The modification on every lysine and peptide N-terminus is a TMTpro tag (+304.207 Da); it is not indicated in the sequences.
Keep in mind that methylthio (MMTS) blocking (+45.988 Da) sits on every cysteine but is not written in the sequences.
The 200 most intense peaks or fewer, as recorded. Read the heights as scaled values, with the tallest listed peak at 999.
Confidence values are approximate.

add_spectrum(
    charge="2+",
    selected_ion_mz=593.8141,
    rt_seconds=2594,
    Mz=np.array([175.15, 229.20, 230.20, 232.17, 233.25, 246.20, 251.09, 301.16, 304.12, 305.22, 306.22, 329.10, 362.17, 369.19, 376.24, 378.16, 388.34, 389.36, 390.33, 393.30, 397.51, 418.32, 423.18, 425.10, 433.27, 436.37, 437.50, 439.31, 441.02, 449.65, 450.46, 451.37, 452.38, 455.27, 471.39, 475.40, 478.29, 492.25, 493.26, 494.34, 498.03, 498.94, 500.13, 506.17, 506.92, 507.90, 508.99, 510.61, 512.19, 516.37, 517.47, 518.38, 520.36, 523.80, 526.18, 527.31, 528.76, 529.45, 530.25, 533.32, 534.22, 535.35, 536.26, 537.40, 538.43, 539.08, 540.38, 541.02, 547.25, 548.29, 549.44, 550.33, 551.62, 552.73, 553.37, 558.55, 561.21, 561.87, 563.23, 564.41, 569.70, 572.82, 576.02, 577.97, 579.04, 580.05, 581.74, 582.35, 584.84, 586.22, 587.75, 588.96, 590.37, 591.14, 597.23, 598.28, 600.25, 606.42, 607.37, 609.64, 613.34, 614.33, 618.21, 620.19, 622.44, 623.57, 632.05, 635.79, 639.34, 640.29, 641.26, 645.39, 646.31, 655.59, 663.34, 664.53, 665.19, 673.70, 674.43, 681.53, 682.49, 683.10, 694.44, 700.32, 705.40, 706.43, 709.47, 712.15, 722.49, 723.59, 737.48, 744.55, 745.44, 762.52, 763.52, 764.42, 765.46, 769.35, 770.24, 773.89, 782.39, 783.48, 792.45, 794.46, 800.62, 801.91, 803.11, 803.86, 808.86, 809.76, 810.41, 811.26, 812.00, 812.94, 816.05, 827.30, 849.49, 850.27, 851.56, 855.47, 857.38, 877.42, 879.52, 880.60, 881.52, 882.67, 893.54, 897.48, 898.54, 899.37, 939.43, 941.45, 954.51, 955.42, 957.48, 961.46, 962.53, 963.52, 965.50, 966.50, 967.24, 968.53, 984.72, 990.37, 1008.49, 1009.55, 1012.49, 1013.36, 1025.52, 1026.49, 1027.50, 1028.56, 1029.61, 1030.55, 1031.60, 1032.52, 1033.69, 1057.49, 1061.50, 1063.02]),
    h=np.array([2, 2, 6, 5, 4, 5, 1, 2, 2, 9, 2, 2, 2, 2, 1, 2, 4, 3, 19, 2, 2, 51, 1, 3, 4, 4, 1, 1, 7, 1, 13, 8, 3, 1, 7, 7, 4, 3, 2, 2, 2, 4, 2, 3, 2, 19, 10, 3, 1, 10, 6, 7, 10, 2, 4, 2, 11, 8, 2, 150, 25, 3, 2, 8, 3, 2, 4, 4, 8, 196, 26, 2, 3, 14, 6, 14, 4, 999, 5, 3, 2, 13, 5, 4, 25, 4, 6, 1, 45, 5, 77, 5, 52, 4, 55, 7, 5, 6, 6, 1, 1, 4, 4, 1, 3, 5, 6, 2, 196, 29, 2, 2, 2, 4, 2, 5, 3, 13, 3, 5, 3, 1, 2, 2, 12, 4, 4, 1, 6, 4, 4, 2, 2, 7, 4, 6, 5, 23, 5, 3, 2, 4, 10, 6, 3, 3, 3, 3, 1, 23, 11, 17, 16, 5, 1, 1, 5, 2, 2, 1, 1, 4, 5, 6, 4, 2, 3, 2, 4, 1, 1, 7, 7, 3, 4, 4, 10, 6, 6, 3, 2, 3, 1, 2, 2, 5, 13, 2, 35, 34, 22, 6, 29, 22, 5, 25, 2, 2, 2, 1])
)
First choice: IGDFGM[Oxidation]AR
Match confidence: 95%
Alternatives: none
PTMs: oxidation on M6 | Formula: C45[13C]7H84N12[15N]2O15S | Theoretical neutral mass: 1185.6137 Da | Bond coverage: 2 of 7 | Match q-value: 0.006 | Stretches of unproven order: G2-D3, F4-R8
Marked peaks: 418.32 b1, 584.84 precursor-H2O++, 590.37 b3, 597.23 y5, 598.28 y5 13C, 769.35 y7, 770.24 y7 13C

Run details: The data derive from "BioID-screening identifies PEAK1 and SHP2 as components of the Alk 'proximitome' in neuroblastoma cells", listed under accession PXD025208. Sample origin: Homo sapiens. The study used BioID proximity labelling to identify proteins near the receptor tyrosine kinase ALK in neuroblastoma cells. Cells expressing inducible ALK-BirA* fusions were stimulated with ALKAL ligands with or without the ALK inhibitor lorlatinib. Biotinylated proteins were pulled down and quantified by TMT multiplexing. Experimental condition: strain: neuroblastoma cell line expressing inducible ALK-BirA*; material: cells; extract: streptavidin pull-down of biotinylated proteins. Digestion of the proteins employed trypsin. How were the spectra acquired? On Orbitrap Fusion Lumos, using CID. The fragment scans are low resolution (about ±0.5 m/z).